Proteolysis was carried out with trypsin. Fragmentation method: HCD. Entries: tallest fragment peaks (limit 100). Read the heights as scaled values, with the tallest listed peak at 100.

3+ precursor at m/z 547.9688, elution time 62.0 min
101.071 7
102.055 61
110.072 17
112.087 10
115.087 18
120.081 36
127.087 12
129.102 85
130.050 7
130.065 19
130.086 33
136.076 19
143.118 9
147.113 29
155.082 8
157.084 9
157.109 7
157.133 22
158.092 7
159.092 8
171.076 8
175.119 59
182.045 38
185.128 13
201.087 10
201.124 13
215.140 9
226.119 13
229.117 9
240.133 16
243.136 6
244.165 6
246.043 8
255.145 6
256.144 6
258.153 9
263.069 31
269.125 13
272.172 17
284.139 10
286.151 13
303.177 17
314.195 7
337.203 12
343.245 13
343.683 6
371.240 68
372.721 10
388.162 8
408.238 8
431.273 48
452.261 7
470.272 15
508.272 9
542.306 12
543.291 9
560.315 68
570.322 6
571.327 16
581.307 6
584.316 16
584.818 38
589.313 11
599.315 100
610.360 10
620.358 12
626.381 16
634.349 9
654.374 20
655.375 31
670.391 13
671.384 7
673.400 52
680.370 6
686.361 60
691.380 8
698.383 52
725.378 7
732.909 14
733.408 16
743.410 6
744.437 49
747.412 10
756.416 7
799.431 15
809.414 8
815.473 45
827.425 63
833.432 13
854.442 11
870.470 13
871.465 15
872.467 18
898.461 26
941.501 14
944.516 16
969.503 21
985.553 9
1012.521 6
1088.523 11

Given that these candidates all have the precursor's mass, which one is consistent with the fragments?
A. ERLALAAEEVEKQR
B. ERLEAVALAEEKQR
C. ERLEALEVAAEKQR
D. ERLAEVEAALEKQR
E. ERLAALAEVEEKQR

D - ERLAEVEAALEKQR. Matched b and y ions: 6 for A, 8 for B, 6 for C, 18 for D and 6 for E.

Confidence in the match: confident, 99%
Marked peaks: 599.315 is b5 | 560.315 is y4 | 371.240 is a3 | 827.425 is b7 | 102.055 is a1 | 175.119 is y1 | 673.400 is y5 | 698.383 is b6 | 744.437 is y6 | 431.273 is y3 | 815.473 is y7 | 898.461 is b8 | 157.133 is internal LA-28 | 969.503 is b9 | 303.177 is y2 | 944.516 is y8 | 470.272 is b4 | 799.431 is a7 | 941.501 is a9 | 269.125 is b2-17 | 286.151 is b2 | 670.391 is a6 | 201.124 is internal EV-28 | 870.470 is a8 | 185.128 is internal LA | 542.306 is y4-18 | 337.203 is y5^2+ | 201.087 is internal AE | 112.087 is imm. R-17 | 372.721 is y6^2+ | 215.140 is internal LE-28 | 543.291 is y4-17 | 258.153 is a2 | 229.117 is internal EV | 408.238 is y7^2+ | 809.414 is b7-18 | 158.092 is y1-17 | 101.071 is imm. Q | 157.109 is y1-18 | 452.261 is b4-18 | 581.307 is b5-18 | 243.136 is internal LE | 680.370 is b6-18